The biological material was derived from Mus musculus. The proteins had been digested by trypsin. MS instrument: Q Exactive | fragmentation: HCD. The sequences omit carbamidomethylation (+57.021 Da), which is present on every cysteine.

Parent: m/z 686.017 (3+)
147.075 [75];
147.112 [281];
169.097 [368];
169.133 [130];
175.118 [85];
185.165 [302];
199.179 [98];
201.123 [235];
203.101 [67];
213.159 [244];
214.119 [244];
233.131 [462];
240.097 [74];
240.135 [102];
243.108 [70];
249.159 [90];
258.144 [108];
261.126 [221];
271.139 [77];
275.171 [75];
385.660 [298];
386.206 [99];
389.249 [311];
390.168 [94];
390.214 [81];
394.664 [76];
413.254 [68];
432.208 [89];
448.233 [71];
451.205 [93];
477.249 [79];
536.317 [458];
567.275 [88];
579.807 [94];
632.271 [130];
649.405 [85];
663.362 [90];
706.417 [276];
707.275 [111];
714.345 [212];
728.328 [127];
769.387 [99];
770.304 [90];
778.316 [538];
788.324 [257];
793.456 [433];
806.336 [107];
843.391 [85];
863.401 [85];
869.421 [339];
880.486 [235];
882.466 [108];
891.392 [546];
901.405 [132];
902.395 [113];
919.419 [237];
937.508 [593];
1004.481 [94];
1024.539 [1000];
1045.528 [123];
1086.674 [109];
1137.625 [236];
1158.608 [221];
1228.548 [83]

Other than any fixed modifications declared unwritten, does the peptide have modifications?
Yes, this peptide carries oxidation on M1 and a diglycine remnant of ubiquitin on K17.

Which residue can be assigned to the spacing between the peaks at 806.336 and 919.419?
For a gap of 113.083, the match is leucine or isoleucine (L/I), with residue mass 113.084.

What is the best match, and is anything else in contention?
M[Oxidation]LENQSSLLSGSSGIFK[GG]K
ID confidence: 99%

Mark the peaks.
147.112: y1, 389.249: y2, 536.317: y3, 649.405: y4, 706.417: y5, 793.456: y6, 880.486: y7, 937.508: y8, 1024.539: y9, 1137.625: y10, 261.126: b2, 390.168: b3, 632.271: b5, 806.336: b7, 919.419: b8, 788.324: b7-H2O, 901.405: b8-H2O, 902.395: b8-NH3, 233.131: a2, 201.123: internal SL, 240.135: internal LSG-H2O, 243.108: internal NQ, 258.144: internal LSG, 390.214: internal FK[GG]

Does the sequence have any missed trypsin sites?
There are none.

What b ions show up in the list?
b2, b3, b5, b7 and b8.

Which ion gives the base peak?
The peak at m/z 1024.539 is y9: the last 9 residues (SGSSGIFKK), charge 1+.